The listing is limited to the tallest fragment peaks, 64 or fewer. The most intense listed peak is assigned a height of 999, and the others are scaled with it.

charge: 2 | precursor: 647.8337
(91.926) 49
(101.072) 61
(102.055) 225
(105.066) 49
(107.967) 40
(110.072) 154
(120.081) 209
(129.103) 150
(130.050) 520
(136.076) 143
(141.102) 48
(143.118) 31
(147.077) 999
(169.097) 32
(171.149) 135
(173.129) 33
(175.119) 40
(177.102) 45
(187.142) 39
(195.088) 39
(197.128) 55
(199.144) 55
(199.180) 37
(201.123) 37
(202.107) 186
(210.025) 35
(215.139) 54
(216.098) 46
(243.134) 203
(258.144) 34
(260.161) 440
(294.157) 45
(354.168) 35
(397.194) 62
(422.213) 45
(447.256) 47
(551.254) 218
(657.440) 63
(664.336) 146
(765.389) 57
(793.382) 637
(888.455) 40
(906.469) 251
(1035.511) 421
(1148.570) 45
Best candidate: HGVQELEIELQ - 99%
Molecular formula: C56H91N15O20; Calculated monoisotopic mass: 1293.6565 Da; Backbone bonds with an ion: 9 of 10; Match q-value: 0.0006; Species: Homo sapiens; Specificity: one end was not made by the enzyme; Stretches of unproven order: H1-G2
Fragment matches: 101.072 (immonium Q) | 102.055 (immonium E) | 110.072 (immonium H) | 130.050 (y1-NH3+) | 147.077 (y1+) | 195.088 (b2+) | 243.134 (y2-NH3+) | 260.161 (y2+) | 294.157 (b3+) | 397.194 (b7++) | 422.213 (b4+) | 551.254 (b5+) | 664.336 (b6+) | 765.389 (a7+) | 793.382 (b7+) | 888.455 (b8-H2O+) | 906.469 (b8+) | 1035.511 (b9+)

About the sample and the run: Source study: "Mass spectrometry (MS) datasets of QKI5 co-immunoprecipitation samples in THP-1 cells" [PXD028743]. Sample source (organism): Homo sapiens. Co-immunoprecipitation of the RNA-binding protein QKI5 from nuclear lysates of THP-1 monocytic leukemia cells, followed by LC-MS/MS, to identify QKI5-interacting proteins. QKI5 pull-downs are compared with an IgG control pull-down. Sample details: strain: THP-1; material: nuclear lysate; treatment: IgG control immunoprecipitation. Peptides were generated by digestion with trypsin. Recorded with HCD fragmentation (instrument: Q Exactive).